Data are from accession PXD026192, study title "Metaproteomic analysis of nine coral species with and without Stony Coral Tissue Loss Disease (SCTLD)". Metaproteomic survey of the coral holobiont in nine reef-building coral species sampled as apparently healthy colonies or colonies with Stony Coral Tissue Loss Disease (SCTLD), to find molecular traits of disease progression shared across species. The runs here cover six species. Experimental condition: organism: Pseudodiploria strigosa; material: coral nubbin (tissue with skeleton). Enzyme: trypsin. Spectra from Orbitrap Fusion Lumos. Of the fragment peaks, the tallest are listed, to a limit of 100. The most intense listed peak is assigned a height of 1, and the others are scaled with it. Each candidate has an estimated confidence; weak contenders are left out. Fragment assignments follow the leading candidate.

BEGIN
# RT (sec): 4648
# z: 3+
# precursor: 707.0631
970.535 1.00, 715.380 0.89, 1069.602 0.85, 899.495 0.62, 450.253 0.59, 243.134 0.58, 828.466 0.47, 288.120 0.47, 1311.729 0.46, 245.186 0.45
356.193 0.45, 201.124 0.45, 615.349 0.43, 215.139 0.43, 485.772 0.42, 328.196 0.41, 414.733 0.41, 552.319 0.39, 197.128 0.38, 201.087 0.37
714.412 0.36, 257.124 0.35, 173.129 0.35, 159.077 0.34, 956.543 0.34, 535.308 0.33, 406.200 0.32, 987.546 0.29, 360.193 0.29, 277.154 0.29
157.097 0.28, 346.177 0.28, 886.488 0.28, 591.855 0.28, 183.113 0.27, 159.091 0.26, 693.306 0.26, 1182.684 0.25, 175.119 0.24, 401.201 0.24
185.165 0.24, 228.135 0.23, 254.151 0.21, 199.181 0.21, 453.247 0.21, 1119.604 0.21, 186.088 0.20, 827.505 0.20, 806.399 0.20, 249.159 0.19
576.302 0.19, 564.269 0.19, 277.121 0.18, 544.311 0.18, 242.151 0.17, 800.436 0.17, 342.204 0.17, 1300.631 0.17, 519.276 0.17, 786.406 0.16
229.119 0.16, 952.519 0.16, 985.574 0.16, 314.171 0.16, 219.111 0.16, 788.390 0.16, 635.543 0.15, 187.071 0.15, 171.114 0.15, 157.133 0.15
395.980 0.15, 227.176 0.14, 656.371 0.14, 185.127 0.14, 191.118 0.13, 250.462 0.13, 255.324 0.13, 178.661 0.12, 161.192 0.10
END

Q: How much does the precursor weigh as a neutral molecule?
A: In daltons, 2118.167, from (m/z − 1.00728) × 3.

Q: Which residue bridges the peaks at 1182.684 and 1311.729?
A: The two peaks differ by 129.045; this matches glutamate (E), residue mass 129.043.

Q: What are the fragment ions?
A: 245.186 y2 +IL, 157.097 b2 +VG, 228.135 b3 +A, 356.193 b5 +GA, 453.247 b6 +P, 552.319 b7 +V, 715.380 b8 +Y, 828.466 b9 +L, 899.495 b10 +A, 970.535 b11 +A, 1069.602 b12 +V, 1182.684 b13 +L, 1311.729 b14 +E, 227.176 y2-H2O, 952.519 b11-H2O, 328.196 a5, 186.088 internal GAG, 242.151 internal AAV, 257.124 internal GAGA, 288.120 internal SAE, 314.171 internal AEI, 342.204 internal VLE, 360.193 internal PVY, 401.201 internal LSAE, 406.200 internal LEY, 544.311 internal PVYLA, 615.349 internal PVYLAA

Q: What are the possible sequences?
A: {"VGAGAPVYLAAVLEYLSAEIL": "99%"}

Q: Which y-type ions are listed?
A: y2.

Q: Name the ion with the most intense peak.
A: At m/z 970.535: b11, corresponding to the first 11 residues (VGAGAPVYLAA), charge 1+.